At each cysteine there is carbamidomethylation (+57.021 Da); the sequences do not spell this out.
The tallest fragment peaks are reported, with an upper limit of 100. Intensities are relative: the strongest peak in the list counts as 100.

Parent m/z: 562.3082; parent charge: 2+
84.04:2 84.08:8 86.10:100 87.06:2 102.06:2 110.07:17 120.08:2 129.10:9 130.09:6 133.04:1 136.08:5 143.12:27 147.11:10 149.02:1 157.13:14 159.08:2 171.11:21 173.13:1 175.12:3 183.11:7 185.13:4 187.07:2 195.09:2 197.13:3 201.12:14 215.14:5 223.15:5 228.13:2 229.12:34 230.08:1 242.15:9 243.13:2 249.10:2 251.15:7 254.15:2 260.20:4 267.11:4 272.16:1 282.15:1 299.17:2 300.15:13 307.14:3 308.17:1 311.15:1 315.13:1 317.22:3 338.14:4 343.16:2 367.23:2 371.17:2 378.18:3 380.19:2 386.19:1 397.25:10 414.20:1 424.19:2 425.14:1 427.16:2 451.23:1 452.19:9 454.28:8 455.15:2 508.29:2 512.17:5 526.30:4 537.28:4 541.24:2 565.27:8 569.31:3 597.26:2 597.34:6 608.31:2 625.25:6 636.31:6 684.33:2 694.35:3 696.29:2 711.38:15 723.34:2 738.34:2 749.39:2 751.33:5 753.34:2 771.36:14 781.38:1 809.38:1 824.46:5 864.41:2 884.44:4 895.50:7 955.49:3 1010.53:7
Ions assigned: 147.11 is y1 +K, 260.20 is y2 +I, 397.25 is y3 +H, 526.30 is y4 +E, 597.34 is y5 +A, 299.17 is y5(2+), 711.38 is y6 +N, 824.46 is y7 +L, 895.50 is y8 +A, 1010.53 is y9 +D, 229.12 is b2 +ID, 300.15 is b3 +A, 864.41 is b8, 129.10 is y1-18, 130.09 is y1-17, 508.29 is y4-18, 694.35 is y6-17, 282.15 is b3-18, 201.12 is a2, 272.16 is a3, 157.13 is int. AL-28, 159.08 is int. DA-28, 185.13 is int. AL, 187.07 is int. DA, 223.15 is int. HI-28, 228.13 is int. LN, 249.10 is int. EH-18, 251.15 is int. HI, 267.11 is int. EH, 315.13 is int. NAE, 338.14 is int. AEH, 380.19 is int. EHI, 414.20 is int. DALN, 451.23 is int. AEHI, 452.19 is int. NAEH, 84.04 is Imm-E-18, 84.08 is Imm-K-17, 86.10 is Imm-L/I, 87.06 is Imm-N, 102.06 is Imm-E, 110.07 is Imm-H
Suggested sequence: IDALNAEHIK (confident)
Mods: none | Formula: C49H82N14O16 | Calculated mass: 1122.6033 Da | Precursor error: -1.3 ppm | Matched intensity: 63% | Bond coverage: 9 of 9 | From protein: Mitochondrial-processing peptidase subunit beta (A0A3Q0KC72) | Position in protein: 427-436 | Species: Schistosoma mansoni | Residues the ladder does not order: none
Probably co-isolated: GLALSDDHGIK, charge 2, m/z 563.30; its peaks: 171.11 is b2, 242.15 is b3, 317.22 is y3, 454.28 is y4, 684.33 is y6, 771.36 is y7, 809.38 is b8, 884.44 is y8, 955.49 is y9

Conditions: The sample comes from Schistosoma mansoni. Recorded for this sample: material: male head; time: adult, 45 days after mouse infection; sex: male. The protease here was trypsin.